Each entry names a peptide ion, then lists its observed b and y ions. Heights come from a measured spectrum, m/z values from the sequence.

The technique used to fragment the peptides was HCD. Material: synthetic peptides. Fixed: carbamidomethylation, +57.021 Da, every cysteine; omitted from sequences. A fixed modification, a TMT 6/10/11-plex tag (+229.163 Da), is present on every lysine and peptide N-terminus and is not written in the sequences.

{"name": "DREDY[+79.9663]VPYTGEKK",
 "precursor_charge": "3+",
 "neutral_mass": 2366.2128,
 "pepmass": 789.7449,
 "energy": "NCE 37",
 "data": [[640.884,100,"y7++"],[745.368,65,"b4+"],[510.826,54,"y5++"],[460.302,43,"y4++"],[494.702,43,"b5++"],[367.270,36,"y2++"],[376.276,35,"y1+"],[544.237,34,"b6++"],[373.188,32,"b4++"],[345.197,27,"b1+"],[811.933,27,"y9++"],[919.598,20,"y4+"],[501.298,18,"b2+"],[1280.761,18,"y7+"],[1087.466,17,"b6+"],[690.419,14,"y8++"],[630.341,12,"b3+"],[733.534,11,"y2+"],[988.397,11,"b5+"],[431.792,9,"y3++"],[592.763,8,"b7++"],[933.968,8,"y11++"],[1012.019,8,"y12++"],[674.295,7,"b8++"],[869.447,7,"y10++"],[592.358,5,"y6++"],[996.479,5,"b12++"],[1183.709,5,"y6+"],[1347.582,4,"b8+"],[817.850,3,"b11++"],[1634.694,3,"b11+"],[315.674,1,"b3++"]]}

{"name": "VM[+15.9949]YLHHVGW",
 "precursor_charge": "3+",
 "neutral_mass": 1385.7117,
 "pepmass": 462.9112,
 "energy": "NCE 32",
 "data": [[889.480,100,"b5+"],[205.097,45,"y1+"],[476.274,44,"b2+"],[513.773,40,"b6++"],[639.337,40,"b3+"],[329.239,37,"b1+"],[752.421,36,"b4+"],[262.119,34,"y2+"],[635.305,22,"y5+"],[591.818,19,"b8++"],[498.246,15,"y4+"],[445.244,12,"b5++"],[563.307,12,"b7++"]]}

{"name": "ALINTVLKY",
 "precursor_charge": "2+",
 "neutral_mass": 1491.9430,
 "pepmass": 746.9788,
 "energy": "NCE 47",
 "data": [[301.207,100,"b1+"],[414.291,93,"b2+"],[641.418,43,"b4+"],[527.375,37,"b3+"],[742.466,29,"b5+"],[539.339,25,"y2+"],[652.423,18,"y3+"],[841.534,11,"b6+"],[751.492,6,"y4+"],[852.539,5,"y5+"],[966.582,5,"y6+"],[954.619,4,"b7+"],[1079.666,2,"y7+"]]}

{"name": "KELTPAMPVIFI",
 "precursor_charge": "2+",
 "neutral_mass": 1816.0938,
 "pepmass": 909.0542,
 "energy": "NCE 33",
 "data": [[615.370,100,"b7++"],[713.431,85,"b9++"],[549.850,32,"b6++"],[663.896,26,"b8++"],[769.973,26,"b10++"],[1229.733,23,"b7+"],[930.602,14,"b4+"],[279.170,11,"y2+"],[1098.692,8,"b6+"],[587.428,6,"b1+"],[588.376,6,"y5+"],[829.555,5,"b3+"],[1425.854,5,"b9+"],[843.507,4,"b11++"],[392.254,3,"y3+"],[716.471,3,"b2+"],[1538.938,2,"b10+"]]}

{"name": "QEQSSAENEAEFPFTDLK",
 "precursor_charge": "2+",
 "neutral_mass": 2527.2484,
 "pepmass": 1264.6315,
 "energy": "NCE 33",
 "data": [[489.360,100,"y2+"],[949.556,89,"y6+"],[376.276,50,"y1+"],[487.271,34,"b2+"],[1096.624,30,"y7+"],[358.229,26,"b1+"],[615.330,26,"b3+"],[989.474,22,"b7+"],[1432.639,22,"b11+"],[705.434,21,"y4+"],[604.387,20,"y3+"],[702.362,19,"b4+"],[789.394,17,"b5+"],[860.431,17,"b6+"],[1232.559,17,"b9+"],[1303.596,12,"b10+"],[1579.707,12,"b12+"],[1103.517,10,"b8+"],[1296.704,10,"y9+"],[1225.667,8,"y8+"],[1539.789,6,"y11+"],[852.503,4,"y5+"]]}

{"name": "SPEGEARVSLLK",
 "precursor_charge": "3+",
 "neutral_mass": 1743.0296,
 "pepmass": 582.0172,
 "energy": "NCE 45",
 "data": [[317.202,100,"b1+"],[376.276,99,"y1+"],[729.362,78,"b5+"],[489.360,71,"y2+"],[689.476,65,"y4+"],[600.319,45,"b4+"],[543.298,44,"b3+"],[508.345,42,"y7++"],[788.544,30,"y5+"],[602.444,25,"y3+"],[714.425,24,"y11++"],[800.399,22,"b6+"],[478.754,14,"b7++"],[571.804,6,"b9++"],[628.346,5,"b10++"],[665.898,5,"y10++"],[1255.684,5,"b10+"],[472.826,4,"y6++"],[684.888,3,"b11++"],[956.500,2,"b7+"],[1201.747,2,"y9+"],[1330.789,2,"y10+"],[572.866,1,"y8++"]]}

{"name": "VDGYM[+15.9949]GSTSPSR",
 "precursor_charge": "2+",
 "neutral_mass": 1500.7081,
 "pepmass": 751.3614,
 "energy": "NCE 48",
 "data": [[444.266,100,"b2+"],[175.119,83,"y1+"],[359.204,65,"y3+"],[446.236,54,"y4+"],[501.287,53,"b3+"],[329.239,44,"b1+"],[664.350,43,"b4+"],[691.337,22,"y7+"],[547.283,21,"y5+"],[634.315,5,"y6+"],[262.151,3,"y2+"]]}